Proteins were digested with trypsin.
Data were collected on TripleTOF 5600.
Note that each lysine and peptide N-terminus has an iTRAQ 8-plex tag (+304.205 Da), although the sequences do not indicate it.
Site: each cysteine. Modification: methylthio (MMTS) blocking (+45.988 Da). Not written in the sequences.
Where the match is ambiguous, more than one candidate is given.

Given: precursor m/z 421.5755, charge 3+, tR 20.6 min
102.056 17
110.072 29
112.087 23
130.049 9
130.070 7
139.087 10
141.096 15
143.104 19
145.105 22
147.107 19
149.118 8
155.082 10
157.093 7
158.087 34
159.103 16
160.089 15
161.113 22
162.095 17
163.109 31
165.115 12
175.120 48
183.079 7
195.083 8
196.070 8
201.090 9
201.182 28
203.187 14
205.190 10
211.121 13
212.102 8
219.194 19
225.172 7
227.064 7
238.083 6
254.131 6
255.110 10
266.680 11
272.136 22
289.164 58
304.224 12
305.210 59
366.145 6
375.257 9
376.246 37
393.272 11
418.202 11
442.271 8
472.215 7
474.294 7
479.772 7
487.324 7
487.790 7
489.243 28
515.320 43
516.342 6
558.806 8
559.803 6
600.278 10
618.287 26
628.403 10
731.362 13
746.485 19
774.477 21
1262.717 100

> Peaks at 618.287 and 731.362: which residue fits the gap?
A difference of 113.075 is observed; it matches leucine or isoleucine (L/I), residue mass 113.084.

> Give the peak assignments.
mz,ion
175.120,y1 +R
289.164,y2 +N
418.202,y3 +E
489.243,y4 +A
618.287,y5 +E
731.362,y6 +I
376.246,b1 +A
266.680,b2^2 +R
774.477,b4 +IE
487.790,b6^2 +AE
272.136,y2-17
201.090,y3-17^2
472.215,y4-17
600.278,y5-18
515.320,b2-17
628.403,b3-17
746.485,a4
1262.717,p
102.056,immonium E
112.087,immonium R-17

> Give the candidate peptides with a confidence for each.
ARIEAENR, probability 0.99